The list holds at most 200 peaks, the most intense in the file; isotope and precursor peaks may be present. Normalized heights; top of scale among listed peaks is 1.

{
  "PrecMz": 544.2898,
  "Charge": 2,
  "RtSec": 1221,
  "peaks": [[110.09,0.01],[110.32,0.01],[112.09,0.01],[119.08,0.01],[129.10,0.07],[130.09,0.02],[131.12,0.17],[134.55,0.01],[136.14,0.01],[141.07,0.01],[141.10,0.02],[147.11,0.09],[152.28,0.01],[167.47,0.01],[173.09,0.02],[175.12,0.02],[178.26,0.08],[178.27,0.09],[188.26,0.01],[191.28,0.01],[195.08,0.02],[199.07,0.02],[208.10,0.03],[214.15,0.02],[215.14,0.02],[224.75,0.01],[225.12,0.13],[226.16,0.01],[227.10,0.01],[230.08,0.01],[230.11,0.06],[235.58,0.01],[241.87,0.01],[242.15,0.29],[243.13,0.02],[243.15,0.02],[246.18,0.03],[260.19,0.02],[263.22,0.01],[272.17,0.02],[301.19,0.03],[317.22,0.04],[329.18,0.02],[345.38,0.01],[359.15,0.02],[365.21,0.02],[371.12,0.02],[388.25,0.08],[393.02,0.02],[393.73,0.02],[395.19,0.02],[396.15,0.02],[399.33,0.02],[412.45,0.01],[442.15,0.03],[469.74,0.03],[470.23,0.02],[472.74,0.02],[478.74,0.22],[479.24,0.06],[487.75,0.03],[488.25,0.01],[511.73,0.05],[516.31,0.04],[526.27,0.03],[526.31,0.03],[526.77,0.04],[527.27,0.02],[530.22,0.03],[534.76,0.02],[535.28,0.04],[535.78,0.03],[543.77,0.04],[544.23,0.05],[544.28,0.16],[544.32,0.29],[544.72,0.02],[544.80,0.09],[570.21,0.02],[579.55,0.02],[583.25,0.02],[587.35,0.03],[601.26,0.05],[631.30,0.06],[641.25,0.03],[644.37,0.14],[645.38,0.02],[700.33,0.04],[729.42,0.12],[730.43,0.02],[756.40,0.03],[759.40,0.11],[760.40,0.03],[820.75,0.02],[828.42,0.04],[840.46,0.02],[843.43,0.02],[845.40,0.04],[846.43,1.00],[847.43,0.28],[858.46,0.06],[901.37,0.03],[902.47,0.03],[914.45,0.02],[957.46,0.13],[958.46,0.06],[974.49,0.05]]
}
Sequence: IQSDGAQAAVK
Conf.: 99%
PTMs: none
Chemical formula: C45H78N14O17
Theoretical neutral mass: 1086.5669 Da
Error: -1.7 ppm
Cleavages seen: 10 of 10
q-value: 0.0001
Annotated peaks: 147.11 (y1 +K), 246.18 (y2 +V), 317.22 (y3 +A), 388.25 (y4 +A), 516.31 (y5 +Q), 587.35 (y6 +A), 644.37 (y7 +G), 759.40 (y8 +D), 846.43 (y9 +S), 974.49 (y10 +Q), 487.75 (y10^2), 242.15 (b2 +IQ), 329.18 (b3 +S), 700.33 (b7), 129.10 (y1-H2O), 130.09 (y1-NH3), 828.42 (y9-H2O), 957.46 (y10-NH3), 478.74 (y10-H2O^2), 225.12 (b2-NH3), 214.15 (a2), 301.19 (a3), 535.28 (prec-H2O^2), 243.15 (b2+i), 479.24 (y10-H2O^2+i), 488.25 (y10^2+i), 535.78 (prec-H2O^2+i), 645.38 (y7+i), 760.40 (y8+i), 847.43 (y9+i), 958.46 (y10-NH3+i)

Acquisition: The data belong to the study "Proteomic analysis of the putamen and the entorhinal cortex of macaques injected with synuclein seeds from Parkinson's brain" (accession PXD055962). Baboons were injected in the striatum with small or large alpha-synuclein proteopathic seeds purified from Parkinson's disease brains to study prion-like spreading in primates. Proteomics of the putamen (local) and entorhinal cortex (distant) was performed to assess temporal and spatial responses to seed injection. Experimental condition: organism: Papio (baboon). Enzymatic digestion was performed using trypsin. Instrument: Orbitrap Fusion Lumos, HCD.